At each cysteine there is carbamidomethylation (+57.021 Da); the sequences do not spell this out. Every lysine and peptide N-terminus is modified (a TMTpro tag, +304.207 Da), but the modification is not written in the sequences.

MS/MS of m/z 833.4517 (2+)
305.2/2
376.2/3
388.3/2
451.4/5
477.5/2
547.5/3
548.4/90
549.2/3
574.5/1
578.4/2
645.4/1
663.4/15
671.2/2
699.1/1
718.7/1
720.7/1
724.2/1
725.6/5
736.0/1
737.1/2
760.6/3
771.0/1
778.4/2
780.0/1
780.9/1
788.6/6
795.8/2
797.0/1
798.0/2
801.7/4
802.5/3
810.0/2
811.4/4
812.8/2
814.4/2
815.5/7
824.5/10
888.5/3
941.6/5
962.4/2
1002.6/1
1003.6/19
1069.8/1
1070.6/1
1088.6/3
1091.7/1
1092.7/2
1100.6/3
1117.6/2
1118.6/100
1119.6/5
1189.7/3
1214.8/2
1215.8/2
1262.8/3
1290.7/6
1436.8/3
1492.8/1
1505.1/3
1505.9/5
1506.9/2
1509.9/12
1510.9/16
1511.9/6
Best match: ATTFYDDPK
Chance of being right: 99%
Precursor mass error: -1.1 ppm
Explained intensity: 68%
Bond coverage: 8 of 8
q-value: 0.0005
Taxon: Streptomyces venezuelae
Observed mass: 1664.889 Da
Stretches of unproven order: none
Assignments: b7 at 1118.6 | y2 at 548.4 | b6 at 1003.6 | y3 at 663.4 | prec-H2O²⁺ at 824.5 | y8 at 1290.7 | b7+i at 1119.6 | b4 at 725.6 | y5 at 941.6 | y1 at 451.4 | b5 at 888.5 | b7-H2O at 1100.6 | y6 at 1088.6 | b1 at 376.2 | y7 at 1189.7 | y4-H2O at 760.6 | b3 at 578.4

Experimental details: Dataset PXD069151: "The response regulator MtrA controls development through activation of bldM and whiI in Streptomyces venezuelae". Species of origin: Streptomyces venezuelae. Recorded for this sample: strain: NRRL B-65442; material: mycelium from agar colonies; time: 5 days; mixed channels: wild type and mtrA deletion, each on MYM agar and R2YE agar; genome: NZ_CP018074.1. The digesting enzyme was trypsin. The mass spectrometer used was Orbitrap Eclipse, with CID as the fragmentation method. Fragment tolerance: 0.5 m/z.